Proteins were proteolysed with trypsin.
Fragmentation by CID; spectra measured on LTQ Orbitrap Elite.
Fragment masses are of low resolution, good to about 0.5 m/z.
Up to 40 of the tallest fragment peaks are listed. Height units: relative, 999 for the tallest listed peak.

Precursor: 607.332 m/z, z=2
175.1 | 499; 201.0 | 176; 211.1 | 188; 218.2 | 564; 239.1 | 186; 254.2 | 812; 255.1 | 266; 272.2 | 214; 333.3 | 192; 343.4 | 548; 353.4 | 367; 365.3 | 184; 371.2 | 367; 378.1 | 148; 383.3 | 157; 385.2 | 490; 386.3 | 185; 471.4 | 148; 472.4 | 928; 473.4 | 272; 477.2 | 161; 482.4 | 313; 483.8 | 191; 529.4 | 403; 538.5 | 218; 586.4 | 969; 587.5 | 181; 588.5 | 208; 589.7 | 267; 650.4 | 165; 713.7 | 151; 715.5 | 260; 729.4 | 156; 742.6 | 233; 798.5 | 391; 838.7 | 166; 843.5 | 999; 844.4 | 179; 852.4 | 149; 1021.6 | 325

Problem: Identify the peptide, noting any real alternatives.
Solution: GTLVQEGGSPIR (99%)

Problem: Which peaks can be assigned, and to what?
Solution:
* 175.1 = y1+
* 385.2 = y3+
* 472.4 = y4+
* 529.4 = y5+
* 586.4 = y6+
* 715.5 = y7+
* 843.5 = y8+
* 272.2 = b3+
* 371.2 = b4+
* 742.6 = b8+
* 254.2 = b3-H2O+
* 353.4 = b4-H2O+
* 482.4 = b5-NH3+
* 1021.6 = b11-H2O+
* 471.4 = a5+
* 473.4 = y4+ isotope
* 587.5 = y6+ isotope
* 844.4 = y8+ isotope

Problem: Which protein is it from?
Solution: Succinyl-CoA:3-ketoacid coenzyme A transferase 2A, mitochondrial (Oxct2a, Q9JJN4), residues 162 to 173 (not unique: other genes encoding it, 1).

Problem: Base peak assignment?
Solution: The ion y8+ gives the peak at m/z 843.5; it corresponds to the last 8 residues (QEGGSPIR), charge 1+.